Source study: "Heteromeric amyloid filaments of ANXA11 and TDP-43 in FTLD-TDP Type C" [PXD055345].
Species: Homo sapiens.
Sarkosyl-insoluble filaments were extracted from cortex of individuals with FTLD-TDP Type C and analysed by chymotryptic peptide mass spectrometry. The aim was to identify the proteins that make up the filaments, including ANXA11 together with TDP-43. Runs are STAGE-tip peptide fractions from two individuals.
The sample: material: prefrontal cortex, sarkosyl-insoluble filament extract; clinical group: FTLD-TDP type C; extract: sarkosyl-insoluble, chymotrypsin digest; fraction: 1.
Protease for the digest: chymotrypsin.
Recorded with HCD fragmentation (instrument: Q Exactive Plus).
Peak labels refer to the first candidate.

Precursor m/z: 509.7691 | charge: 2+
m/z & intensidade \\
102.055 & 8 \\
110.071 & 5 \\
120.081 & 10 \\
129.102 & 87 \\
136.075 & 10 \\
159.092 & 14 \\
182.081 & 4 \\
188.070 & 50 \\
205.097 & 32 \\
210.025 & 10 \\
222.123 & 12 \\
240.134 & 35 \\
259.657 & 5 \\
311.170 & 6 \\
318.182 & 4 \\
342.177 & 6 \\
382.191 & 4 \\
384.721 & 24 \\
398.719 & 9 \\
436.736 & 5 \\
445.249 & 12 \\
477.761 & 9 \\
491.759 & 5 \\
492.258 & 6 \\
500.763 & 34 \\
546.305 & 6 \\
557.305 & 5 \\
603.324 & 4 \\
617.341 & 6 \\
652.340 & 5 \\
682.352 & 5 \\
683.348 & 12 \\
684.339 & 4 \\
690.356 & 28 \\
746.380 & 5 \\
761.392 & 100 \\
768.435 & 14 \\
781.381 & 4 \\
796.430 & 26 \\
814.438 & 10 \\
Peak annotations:
205.097  y1
318.182  y2
603.324  y4
690.356  y5
761.392  y6
445.249  y7 2+
814.438  b7
436.736  y7-NH3 2+
240.134  b2-H2O
311.170  b3-H2O
683.348  b6-H2O
342.177  b6-H2O 2+
796.430  b7-H2O
398.719  b7-H2O 2+
102.055  a1
500.763  prec-H2O 2+
159.092  imm. W
Top hit: EKASRELW [high, 99%]
Modified residues: none
Elemental formula: C45H71N13O14
Calculated monoisotopic mass: 1017.5243 Da
Error: -0.7 ppm
Bond coverage: 6 of 7
Source protein: Glutathione S-transferase kappa 1 (GSTK1, Q9Y2Q3)
Residues: 115-122
Measured neutral mass: 1017.524 Da
Residues the ladder does not order: R5-E6
Probably co-isolated: FRELAEEKREGY, 3+, precursor 509.59. Ions: y1 182.081, b4 546.305, b5 617.341, y5 652.340, b6 746.380, y6 781.381